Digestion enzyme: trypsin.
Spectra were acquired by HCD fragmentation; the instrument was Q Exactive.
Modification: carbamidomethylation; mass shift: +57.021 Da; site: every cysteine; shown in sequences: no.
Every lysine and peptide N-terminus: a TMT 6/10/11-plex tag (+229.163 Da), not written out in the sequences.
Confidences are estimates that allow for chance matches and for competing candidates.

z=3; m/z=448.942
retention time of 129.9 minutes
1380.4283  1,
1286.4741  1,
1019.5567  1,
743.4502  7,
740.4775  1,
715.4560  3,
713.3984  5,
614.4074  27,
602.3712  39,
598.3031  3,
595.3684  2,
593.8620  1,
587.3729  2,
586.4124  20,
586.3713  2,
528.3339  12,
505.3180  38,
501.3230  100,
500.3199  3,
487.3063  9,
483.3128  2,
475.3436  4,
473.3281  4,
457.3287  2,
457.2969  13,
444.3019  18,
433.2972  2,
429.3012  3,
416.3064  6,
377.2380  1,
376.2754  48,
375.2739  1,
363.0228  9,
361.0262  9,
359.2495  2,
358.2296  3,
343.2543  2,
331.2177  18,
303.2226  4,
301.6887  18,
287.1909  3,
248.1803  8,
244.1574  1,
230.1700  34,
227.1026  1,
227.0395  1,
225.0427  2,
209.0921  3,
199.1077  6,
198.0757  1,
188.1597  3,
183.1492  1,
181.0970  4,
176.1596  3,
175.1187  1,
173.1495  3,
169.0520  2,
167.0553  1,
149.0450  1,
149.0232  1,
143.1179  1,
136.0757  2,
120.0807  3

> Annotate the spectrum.
376.2754 y1 +K, 505.3180 y2 +E, 602.3712 y3 +P, 301.6887 y3(2+), 331.2177 b1 +T, 444.3019 b2 +L, 501.3230 b3 +G, 614.4074 b4 +I, 743.4502 b5 +E, 359.2495 y1-NH3, 487.3063 y2-H2O, 244.1574 y2-H2O(2+), 713.3984 y4-H2O, 483.3128 b3-H2O, 303.2226 a1, 416.3064 a2, 473.3281 a3, 586.4124 a4, 715.4560 a5, 199.1077 internal-EP-CO, 209.0921 internal-EP-H2O, 227.1026 internal-EP, 230.1700 whole tag

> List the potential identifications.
{"TLGIEPEK": "99%"}

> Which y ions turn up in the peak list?
y1, y2 and y3.

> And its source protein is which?
THUMP domain-containing protein 1 (THUMPD1, Q9NXG2), residues 132 to 139.

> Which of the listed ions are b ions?
b1, b2, b3, b4 and b5.